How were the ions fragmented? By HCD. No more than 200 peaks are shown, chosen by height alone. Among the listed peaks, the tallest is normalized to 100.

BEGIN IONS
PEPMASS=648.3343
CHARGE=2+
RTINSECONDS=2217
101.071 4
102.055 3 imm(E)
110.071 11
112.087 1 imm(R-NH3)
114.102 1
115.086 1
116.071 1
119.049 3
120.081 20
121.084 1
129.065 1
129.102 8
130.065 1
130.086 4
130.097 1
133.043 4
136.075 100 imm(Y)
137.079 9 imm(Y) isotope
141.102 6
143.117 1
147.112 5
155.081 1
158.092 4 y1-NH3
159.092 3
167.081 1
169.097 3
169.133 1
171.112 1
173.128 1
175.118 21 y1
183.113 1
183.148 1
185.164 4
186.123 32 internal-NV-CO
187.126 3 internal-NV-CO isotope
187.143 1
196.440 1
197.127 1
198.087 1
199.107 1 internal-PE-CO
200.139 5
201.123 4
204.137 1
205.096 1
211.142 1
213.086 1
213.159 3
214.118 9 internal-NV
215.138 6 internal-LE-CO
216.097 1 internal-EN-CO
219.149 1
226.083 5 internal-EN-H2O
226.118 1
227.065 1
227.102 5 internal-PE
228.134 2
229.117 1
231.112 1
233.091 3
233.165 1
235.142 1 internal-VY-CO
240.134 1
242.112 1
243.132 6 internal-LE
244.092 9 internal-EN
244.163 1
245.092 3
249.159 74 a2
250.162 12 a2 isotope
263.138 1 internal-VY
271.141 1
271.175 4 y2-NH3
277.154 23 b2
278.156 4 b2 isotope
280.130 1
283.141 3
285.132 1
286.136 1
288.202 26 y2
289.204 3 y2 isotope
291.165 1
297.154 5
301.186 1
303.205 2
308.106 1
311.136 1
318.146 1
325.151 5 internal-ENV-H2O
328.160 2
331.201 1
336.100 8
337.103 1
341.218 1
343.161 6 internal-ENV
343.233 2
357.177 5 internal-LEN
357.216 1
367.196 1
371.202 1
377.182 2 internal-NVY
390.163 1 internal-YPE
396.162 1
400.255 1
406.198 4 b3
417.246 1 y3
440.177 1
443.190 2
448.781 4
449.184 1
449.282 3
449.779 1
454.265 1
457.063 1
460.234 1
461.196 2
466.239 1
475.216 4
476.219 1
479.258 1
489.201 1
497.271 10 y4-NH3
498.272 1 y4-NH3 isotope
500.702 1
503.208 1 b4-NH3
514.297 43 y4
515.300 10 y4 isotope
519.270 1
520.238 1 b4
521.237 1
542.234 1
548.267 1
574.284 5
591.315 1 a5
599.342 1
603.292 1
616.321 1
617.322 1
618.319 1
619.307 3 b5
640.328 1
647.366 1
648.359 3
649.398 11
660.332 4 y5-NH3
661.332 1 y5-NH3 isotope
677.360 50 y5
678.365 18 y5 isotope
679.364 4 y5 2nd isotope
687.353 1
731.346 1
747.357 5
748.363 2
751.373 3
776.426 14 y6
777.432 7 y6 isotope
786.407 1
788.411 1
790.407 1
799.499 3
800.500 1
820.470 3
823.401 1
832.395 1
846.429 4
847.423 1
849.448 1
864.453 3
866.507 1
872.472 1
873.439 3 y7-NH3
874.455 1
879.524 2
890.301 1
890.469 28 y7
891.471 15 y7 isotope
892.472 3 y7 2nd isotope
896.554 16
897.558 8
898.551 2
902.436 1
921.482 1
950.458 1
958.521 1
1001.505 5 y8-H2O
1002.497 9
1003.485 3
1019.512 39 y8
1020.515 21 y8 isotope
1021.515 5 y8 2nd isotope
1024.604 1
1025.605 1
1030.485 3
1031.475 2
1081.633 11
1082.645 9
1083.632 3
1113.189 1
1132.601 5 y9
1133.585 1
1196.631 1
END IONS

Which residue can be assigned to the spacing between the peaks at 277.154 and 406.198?
Gap 129.044: glutamate (E), residue mass 129.043.

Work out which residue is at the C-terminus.
R, arginine.

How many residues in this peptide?
Length: 10 residues.

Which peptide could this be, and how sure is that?
YLENVYPELR (very strong, 99%)

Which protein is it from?
Polypeptide N-acetylgalactosaminyltransferase 2 (GALNT2, Q10471), residues 429 to 438.

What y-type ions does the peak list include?
y1, y2, y3, y4, y5, y6, y7, y8 and y9.

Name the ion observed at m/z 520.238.
Ion: b4. m/z: 520.238. Corresponds to the first 4 residues (YLEN), charge 1+.

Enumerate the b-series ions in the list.
b2, b3, b4 and b5.